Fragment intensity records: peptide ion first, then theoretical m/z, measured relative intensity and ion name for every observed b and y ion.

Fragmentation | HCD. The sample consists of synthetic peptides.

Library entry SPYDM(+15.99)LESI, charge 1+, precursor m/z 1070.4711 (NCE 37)
132.102|0.050 [y1]
185.092|0.450 [b2]
219.134|0.080 [y2]
348.155|0.380 [b3]
463.182|1.000 [b4]
610.218|0.310 [b5]
723.302|0.040 [b6]

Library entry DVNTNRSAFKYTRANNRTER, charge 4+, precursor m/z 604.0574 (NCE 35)
175.119|1.000 [y1]
215.103|0.428 [b2]
542.278|0.143 [b14+++]
571.964|0.143 [y14+++]
695.695|0.143 [y17+++]
733.709|0.571 [y18+++]
747.037|0.143 [b19+++]

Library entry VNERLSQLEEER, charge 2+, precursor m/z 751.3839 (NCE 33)
175.119|0.800 [y1]
304.162|1.000 [y2]
433.204|0.400 [y3]
580.307|0.400 [y9++]
890.421|0.400 [y7]
1003.505|0.400 [y8]
1069.564|0.400 [b9]
1198.606|0.600 [b10]
1327.649|0.400 [b11]

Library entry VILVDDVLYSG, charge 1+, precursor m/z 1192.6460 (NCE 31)
213.160|0.580 [b2]
326.135|0.030 [y3]
326.244|0.740 [b3]
425.312|0.230 [b4]
439.219|0.020 [y4]
538.287|0.160 [y5]
540.339|0.160 [b5]
655.366|1.000 [b6]
754.435|0.360 [b7]
867.519|0.060 [b8]
1030.582|0.010 [b9]

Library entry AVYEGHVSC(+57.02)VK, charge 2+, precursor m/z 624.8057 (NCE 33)
147.113|0.620 [y1]
171.113|0.580 [b2]
246.181|0.130 [y2]
334.176|0.120 [b3]
365.189|0.150 [y6++]
393.700|0.390 [y7++]
406.212|0.190 [y3]
458.221|0.200 [y8++]
493.244|0.850 [y4]
539.753|0.870 [y9++]
589.287|0.140 [y10++]
592.312|0.640 [y5]
657.299|0.140 [b6]
729.371|0.350 [y6]
756.367|0.110 [b7]
786.393|0.990 [y7]
843.400|0.080 [b8]
915.435|0.700 [y8]
1078.499|1.000 [y9]
1177.567|0.050 [y10]

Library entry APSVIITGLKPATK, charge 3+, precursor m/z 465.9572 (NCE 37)
147.113|0.110 [y1]
169.097|0.250 [b2]
208.629|0.010 [y4++]
248.160|0.170 [y2]
256.129|0.060 [b3]
319.198|0.060 [y3]
329.218|0.010 [y6++]
355.198|0.030 [b4]
357.729|0.040 [y7++]
408.253|0.180 [y8++]
416.250|1.000 [y4]
464.795|0.100 [y9++]
468.282|0.030 [b5]
521.337|0.080 [y10++]
544.345|0.170 [y5]
570.871|0.020 [y11++]
614.387|0.040 [y12++]
657.429|0.050 [y6]
682.413|0.010 [b7]
714.451|0.280 [y7]
815.499|0.510 [y8]
928.583|0.230 [y9]
1041.667|0.070 [y10]

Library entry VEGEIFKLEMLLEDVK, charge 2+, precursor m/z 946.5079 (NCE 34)
147.113|0.700 [y1]
229.118|0.910 [b2]
246.181|1.000 [y2]
286.140|0.510 [b3]
361.208|0.390 [y3]
415.182|0.950 [b4]
490.251|0.410 [y4]
528.266|0.200 [b5]
603.335|0.370 [y5]
609.344|0.130 [y10++]
645.344|0.070 [b11++]
675.335|0.140 [b6]
682.878|0.080 [y11++]
716.419|0.270 [y6]
803.430|0.120 [b7]
832.452|0.220 [y14++]
847.459|0.300 [y7]
896.974|0.140 [y15++]
916.514|0.220 [b8]
976.502|0.510 [y8]
1045.556|0.300 [b9]
1089.586|0.810 [y9]
1176.597|0.250 [b10]
1217.681|0.600 [y10]
1289.681|0.180 [b11]
1364.749|0.610 [y11]
1477.833|0.140 [y12]
1646.835|0.150 [b14]
1663.897|0.080 [y14]

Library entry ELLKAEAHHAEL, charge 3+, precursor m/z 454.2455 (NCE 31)
132.102|1.000 [y1]
243.134|0.688 [b2]
261.145|0.043 [y2]
303.653|0.021 [y5++]
339.172|0.043 [y6++]
356.218|0.021 [b3]
439.212|0.032 [y8++]
446.748|0.011 [b8++]
469.241|0.161 [y4]
503.259|0.312 [y9++]
515.277|0.172 [b9++]
550.796|0.323 [b10++]
555.350|0.032 [b5]
559.801|0.290 [y10++]
606.299|0.903 [y5]
615.317|0.269 [b11++]
616.343|0.118 [y11++]
677.337|0.086 [y6]
684.393|0.021 [b6]
755.430|0.021 [b7]
806.379|0.075 [y7]
877.416|0.280 [y8]
892.489|0.226 [b8]
1005.511|0.032 [y9]

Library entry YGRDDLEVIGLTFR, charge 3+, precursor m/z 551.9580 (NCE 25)
175.119|0.010 [y1]
322.187|0.030 [y2]
353.716|0.120 [y6++]
403.250|0.010 [y7++]
423.235|0.120 [y3]
425.190|0.140 [b7++]
474.725|0.180 [b8++]
531.267|0.020 [b9++]
536.319|0.150 [y4]
559.777|0.030 [b10++]
593.341|1.000 [y5]
607.247|0.030 [b5]
706.425|0.330 [y6]
720.331|0.060 [b6]
805.493|0.070 [y7]
849.374|0.400 [b7]
948.442|0.450 [b8]
1061.526|0.010 [b9]
1118.548|0.020 [b10]

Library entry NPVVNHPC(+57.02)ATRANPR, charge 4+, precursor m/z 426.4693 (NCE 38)
175.119|0.090 [y1]
212.103|0.010 [b2]
272.172|0.080 [y2]
307.180|0.020 [y5++]
348.179|0.130 [y9+++]
357.704|0.020 [y6++]
386.215|0.020 [y3]
393.222|0.150 [y7++]
393.865|0.050 [y10+++]
410.240|0.020 [b4]
431.879|0.050 [y11+++]
457.252|0.060 [y4]
464.902|0.020 [y12+++]
473.238|0.350 [y8++]
521.764|1.000 [y9++]
590.294|0.100 [y10++]
647.315|0.120 [y11++]
696.849|0.040 [y12++]

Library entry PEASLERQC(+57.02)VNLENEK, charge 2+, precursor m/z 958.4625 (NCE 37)
147.113|0.530 [y1]
227.103|1.000 [b2]
276.155|0.330 [y2]
298.140|0.410 [b3]
385.172|0.110 [b4]
390.198|0.540 [y3]
519.241|0.180 [y4]
536.248|0.350 [b9++]
585.782|0.150 [b10++]
642.804|0.430 [b11++]
699.346|0.150 [b12++]
746.368|0.090 [y6]
783.400|0.150 [b7]
911.458|0.150 [b8]
1170.557|0.360 [b10]
1284.600|0.600 [b11]
1526.727|0.370 [b13]

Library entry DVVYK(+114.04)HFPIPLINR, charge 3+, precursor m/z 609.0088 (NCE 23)
215.103|0.240 [b2]
306.695|0.300 [y5++]
314.171|0.120 [b3]
402.246|0.020 [y3]
411.763|0.040 [y7++]
477.234|0.020 [b4]
485.298|0.020 [y8++]
502.253|0.060 [b7++]
515.330|0.020 [y4]
550.780|0.050 [b8++]
553.827|0.030 [y9++]
607.322|0.520 [b9++]
612.383|1.000 [y5]
655.848|0.010 [b10++]
674.896|0.080 [y10++]
725.467|0.030 [y6]
756.428|0.340 [y11++]
805.962|0.470 [y12++]
822.520|0.130 [y7]
856.431|0.020 [b6]
1003.500|0.050 [b7]
1213.636|0.100 [b9]

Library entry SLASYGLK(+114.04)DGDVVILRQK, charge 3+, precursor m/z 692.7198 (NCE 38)
147.113|0.120 [y1]
201.123|1.000 [b2]
272.160|0.190 [b3]
275.171|0.050 [y2]
329.224|0.060 [y5++]
359.193|0.030 [b4]
378.758|0.060 [y6++]
431.272|0.270 [y3]
544.357|0.590 [y4]
611.291|0.030 [b11++]
657.441|0.790 [y5]
692.361|0.050 [b7]
692.899|0.210 [y11++]
749.441|0.080 [y12++]
756.509|0.640 [y6]
777.952|0.120 [y13++]
855.577|0.450 [y7]
859.483|0.040 [y14++]
938.518|0.040 [y16++]
970.604|0.080 [y8]
1027.626|0.560 [y9]
1142.653|0.750 [y10]
1384.791|0.150 [y11]
1497.875|0.040 [y12]
1554.896|0.050 [y13]